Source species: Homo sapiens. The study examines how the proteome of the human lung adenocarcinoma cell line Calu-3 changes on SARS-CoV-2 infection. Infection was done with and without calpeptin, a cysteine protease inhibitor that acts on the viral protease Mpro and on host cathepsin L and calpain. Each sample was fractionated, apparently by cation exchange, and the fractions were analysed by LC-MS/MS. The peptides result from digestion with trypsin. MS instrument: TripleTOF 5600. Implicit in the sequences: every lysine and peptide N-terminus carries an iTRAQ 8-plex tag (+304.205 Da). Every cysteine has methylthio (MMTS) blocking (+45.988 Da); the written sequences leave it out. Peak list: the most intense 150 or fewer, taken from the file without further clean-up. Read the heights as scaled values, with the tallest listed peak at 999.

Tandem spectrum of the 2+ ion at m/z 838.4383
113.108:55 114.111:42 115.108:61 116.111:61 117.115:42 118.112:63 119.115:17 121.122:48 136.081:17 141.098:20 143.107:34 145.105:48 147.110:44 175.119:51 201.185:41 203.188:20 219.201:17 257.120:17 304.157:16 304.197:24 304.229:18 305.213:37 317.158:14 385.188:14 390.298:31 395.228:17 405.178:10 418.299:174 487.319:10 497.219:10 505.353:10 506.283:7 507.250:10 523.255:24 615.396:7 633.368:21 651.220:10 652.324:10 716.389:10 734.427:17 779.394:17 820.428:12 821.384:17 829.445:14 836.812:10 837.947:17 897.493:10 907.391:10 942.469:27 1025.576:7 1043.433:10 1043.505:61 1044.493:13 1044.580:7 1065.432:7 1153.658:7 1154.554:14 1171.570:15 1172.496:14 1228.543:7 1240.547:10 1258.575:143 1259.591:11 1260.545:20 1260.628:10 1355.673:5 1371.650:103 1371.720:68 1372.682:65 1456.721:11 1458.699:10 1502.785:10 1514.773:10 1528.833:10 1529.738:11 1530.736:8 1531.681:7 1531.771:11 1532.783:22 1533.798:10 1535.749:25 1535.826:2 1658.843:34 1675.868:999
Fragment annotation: tag reporter (113.108), tag reporter (114.111), tag reporter (115.108), tag reporter (116.111), tag reporter (117.115), tag reporter (118.112), tag reporter (119.115), tag reporter (121.122), y1 (175.119), tag ion (305.213), a1 (390.298), b1 (418.299), b2-H2O (487.319), y4 (523.255), b4 (734.427), y6 (779.394), p-H2O²⁺ (829.445), b5 (897.493), b6 (1025.576), y8 (1043.505), y9 (1171.570), y10-H2O (1240.547), y10 (1258.575), p (1675.868)
Suggested sequence: ISQTYQQQYGR, probability 99%
Modifications: only the fixed ones
Intensity explained: 65%
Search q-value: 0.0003